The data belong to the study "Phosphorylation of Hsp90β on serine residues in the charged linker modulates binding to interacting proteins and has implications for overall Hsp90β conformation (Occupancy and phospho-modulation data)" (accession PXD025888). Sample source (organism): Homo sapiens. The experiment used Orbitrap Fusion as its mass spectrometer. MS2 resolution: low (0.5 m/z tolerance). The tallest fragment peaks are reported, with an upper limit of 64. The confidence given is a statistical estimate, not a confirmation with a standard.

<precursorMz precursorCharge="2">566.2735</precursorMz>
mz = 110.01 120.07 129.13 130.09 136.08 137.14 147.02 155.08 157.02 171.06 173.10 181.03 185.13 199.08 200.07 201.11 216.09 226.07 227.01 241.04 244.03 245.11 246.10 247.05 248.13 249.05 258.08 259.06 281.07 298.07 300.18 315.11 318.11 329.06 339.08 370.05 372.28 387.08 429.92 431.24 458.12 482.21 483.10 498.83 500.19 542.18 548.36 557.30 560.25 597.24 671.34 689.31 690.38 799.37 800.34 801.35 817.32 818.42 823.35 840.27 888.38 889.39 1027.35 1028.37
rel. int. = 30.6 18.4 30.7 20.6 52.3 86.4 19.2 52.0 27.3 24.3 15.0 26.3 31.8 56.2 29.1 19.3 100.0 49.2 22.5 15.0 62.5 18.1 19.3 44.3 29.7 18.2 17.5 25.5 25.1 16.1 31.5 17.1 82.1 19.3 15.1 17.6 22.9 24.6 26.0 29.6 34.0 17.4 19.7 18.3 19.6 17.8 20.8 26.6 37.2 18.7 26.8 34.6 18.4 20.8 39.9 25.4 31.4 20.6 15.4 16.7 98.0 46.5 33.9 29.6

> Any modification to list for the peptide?
Yes, it bears a heavy SILAC label on K9.

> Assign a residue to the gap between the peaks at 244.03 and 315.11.
A gap of 71.08 fits alanine (A), residue mass 71.04.

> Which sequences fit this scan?
NEAQEEIYK[Label:13C(6)15N(2)]
Estimated confidence: 0.99

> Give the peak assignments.
155.08 [y(1)] | 318.11 [y(2)] | 431.24 [y(3)] | 560.25 [y(4)] | 689.31 [y(5)] | 817.32 [y(6)] | 888.38 [y(7)] | 244.03 [b(2)] | 315.11 [b(3)] | 137.14 [y(1)-H2O] | 300.18 [y(2)-H2O] | 671.34 [y(5)-H2O] | 799.37 [y(6)-H2O] | 226.07 [b(2)-H2O] | 298.07 [b(3)-NH3] | 216.09 [a(2)] | 557.30 [prec-H2O++] | 136.08 [immonium Y] | 690.38 [y(5) isotope] | 818.42 [y(6) isotope] | 889.39 [y(7) isotope]